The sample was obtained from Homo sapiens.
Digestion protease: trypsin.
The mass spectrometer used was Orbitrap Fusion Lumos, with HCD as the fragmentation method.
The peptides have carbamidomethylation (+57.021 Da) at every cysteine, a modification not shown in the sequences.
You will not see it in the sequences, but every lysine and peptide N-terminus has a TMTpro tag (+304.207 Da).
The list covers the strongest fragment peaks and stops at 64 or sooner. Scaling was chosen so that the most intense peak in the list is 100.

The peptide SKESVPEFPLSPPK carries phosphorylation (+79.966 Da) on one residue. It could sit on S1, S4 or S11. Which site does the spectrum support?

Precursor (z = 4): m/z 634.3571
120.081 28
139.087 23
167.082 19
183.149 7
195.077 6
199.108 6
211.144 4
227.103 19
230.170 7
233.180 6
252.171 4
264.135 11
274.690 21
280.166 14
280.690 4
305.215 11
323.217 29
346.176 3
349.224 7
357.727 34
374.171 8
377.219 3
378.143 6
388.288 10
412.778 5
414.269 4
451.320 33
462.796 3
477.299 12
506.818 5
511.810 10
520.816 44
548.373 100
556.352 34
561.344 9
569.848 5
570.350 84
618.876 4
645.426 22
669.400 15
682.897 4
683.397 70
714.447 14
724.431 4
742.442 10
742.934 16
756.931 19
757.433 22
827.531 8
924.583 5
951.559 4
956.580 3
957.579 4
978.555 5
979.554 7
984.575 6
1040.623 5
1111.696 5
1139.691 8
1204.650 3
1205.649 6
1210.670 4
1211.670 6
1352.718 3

Placement on S11 fits b4++ at 520.816, b5++ at 570.350 and b7++ at 683.397; placement on S4 does not. Judged by b4++ at 520.816, b5++ at 570.350 and b7++ at 683.397, the fit is to S11 and not to S1. Result: site S11, SKESVPEFPLS(+79.97)PPK.

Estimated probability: 99%
Peak assignments: [(548.373, "y2"), (570.350, "b5++"), (683.397, "b7++"), (520.816, "b4++"), (357.727, "y4-H3PO4++"), (451.320, "y1"), (323.217, "y3++"), (120.081, "Imm-F"), (645.426, "y3"), (757.433, "b8++ 13C"), (274.690, "y2++"), (227.103, "int PE"), (756.931, "b8++"), (714.447, "y4-H3PO4"), (477.299, "b3++"), (305.215, "cleaved tag"), (511.810, "b4-H2O++"), (561.344, "b5-H2O++"), (1139.691, "b5"), (374.171, "int PEF"), (827.531, "y5-H3PO4"), (183.149, "int PL-CO"), (199.108, "int PE-CO"), (378.143, "int PLS(+79.97)"), (412.778, "b2++"), (924.583, "y6-H3PO4"), (1040.623, "b4"), (1111.696, "a5"), (618.876, "b6++"), (211.144, "int PL"), (414.269, "y5-H3PO4++"), (462.796, "y6-H3PO4++")]